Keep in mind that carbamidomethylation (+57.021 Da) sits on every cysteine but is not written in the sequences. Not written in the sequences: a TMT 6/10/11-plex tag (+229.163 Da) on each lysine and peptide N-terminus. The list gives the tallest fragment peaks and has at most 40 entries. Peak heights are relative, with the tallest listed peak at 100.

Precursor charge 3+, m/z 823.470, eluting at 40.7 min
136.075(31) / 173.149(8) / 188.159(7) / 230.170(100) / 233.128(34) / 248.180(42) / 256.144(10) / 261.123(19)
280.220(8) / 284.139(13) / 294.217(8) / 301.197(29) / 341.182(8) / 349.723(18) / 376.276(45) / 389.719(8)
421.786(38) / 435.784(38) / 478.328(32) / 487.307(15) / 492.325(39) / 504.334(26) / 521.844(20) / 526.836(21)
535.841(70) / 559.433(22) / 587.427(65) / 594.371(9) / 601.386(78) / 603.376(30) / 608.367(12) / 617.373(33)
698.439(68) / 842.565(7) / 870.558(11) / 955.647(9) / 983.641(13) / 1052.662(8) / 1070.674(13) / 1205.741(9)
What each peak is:
y1	376.28
y2	504.33
y3	601.39
y3 2+	301.20
y4	698.44
y4 2+	349.72
b1	587.43
b1 2+	294.22
b3	870.56
b3 2+	435.78
b4	983.64
b4 2+	492.33
b5	1070.67
b5 2+	535.84
b6 2+	617.37
y2-NH3	487.31
b5-H2O	1052.66
b5-H2O 2+	526.84
b6-H2O 2+	608.37
a1	559.43
a3	842.57
a4	955.65
int YP-CO	233.13
int PW-CO	256.14
int YP	261.12
int PW	284.14
Y immonium	136.08
intact tag	230.17
Leading candidate: KPWLSYPYYNPPQK (prob. 99%)
Matched intensity: 80%
Protein: Prenylcysteine oxidase 1 (Pcyox1, Q99ML5)
Protein positions: 430-443
Protein's organism: Rattus norvegicus
Order not shown by the fragments: P2-W3, P7-N10

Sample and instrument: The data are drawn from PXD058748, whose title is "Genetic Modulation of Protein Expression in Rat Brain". This sample is of Rattus norvegicus origin. Recorded for this sample: material: whole brain. The enzyme used for digestion was trypsin. Mass spectrometer: Orbitrap Fusion. Fragmentation method: HCD.